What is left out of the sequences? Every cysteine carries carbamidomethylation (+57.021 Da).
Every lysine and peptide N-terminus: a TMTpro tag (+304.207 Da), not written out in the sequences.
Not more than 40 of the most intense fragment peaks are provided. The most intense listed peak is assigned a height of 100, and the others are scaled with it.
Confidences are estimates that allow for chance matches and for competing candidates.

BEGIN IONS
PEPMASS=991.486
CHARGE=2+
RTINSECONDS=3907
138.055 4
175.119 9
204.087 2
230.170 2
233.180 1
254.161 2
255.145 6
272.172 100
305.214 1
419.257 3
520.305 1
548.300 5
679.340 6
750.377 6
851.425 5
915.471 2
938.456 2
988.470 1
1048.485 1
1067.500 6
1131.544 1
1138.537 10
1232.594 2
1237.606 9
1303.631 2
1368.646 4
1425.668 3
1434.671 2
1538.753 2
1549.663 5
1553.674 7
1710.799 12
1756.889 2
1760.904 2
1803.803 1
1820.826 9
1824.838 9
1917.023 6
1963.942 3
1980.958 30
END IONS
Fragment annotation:
mz,ion
175.119,y1 +R
272.172,y2 +P
915.471,y9
1131.544,y11 +SE
1232.594,y12 +T
1303.631,y13 +A
1434.671,y14 +M
419.257,b1 +N
548.300,b2 +E
679.340,b3 +M
750.377,b4 +A
851.425,b5 +T
938.456,b6 +S
1067.500,b7 +E
1138.537,b8 +A
1237.606,b9 +V
1368.646,b10 +M
1425.668,b11 +G
1538.753,b12 +L
1710.799,b14 +GD
254.161,y2-H2O
255.145,y2-NH3
520.305,a2
305.214,intact tag
Candidate: NEMATSEAVMGLGDPR
Estimated probability: 99%
PTMs: only the fixed ones; Chemical formula: C75[13C]7H137N21[15N]2O29S2; Monoisotopic mass: 1980.9570 Da; Explained intensity: 70%; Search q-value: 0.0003; Taxon: Rattus norvegicus; Precursor neutral mass: 1980.957 Da; Residues the ladder does not order: G13-D14

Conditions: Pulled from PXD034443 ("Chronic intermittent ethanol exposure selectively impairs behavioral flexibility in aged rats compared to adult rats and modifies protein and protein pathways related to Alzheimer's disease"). The sample was sourced from Rattus norvegicus. Sample conditions: material: hippocampus; time: aged (70 weeks old at start); tmt mix: ethanol gavage and water gavage rats; fraction: 15. Enzyme: trypsin. Instrument of acquisition: Q Exactive HF.